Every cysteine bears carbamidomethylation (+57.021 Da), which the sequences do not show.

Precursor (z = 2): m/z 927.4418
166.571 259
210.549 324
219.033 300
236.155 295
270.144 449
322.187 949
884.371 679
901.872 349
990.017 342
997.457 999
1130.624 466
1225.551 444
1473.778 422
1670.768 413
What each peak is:
322.187 y2
884.371 y8
997.457 y9
1225.551 y11
Possible peptides:
- TDLEK(+42.01)DIISDTSGDFR (prob. 90%)
Modified residues: acetylation on K5 | Molecular formula: C78H124N20O32 | Theoretical neutral mass: 1852.8691 Da | Precursor mass error: -0.0 ppm | Explained intensity: 46% | Bond coverage: 4 of 15 | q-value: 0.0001

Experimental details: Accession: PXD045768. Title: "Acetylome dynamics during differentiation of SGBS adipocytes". The sample is from Homo sapiens. Recorded for this sample: strain: SGBS; material: differentiating adipocytes (cells); treatment: adipogenic differentiation; extract: acetyl-lysine immunoaffinity enriched peptides. The proteins had been digested by trypsin. MS/MS acquired on Q Exactive HF.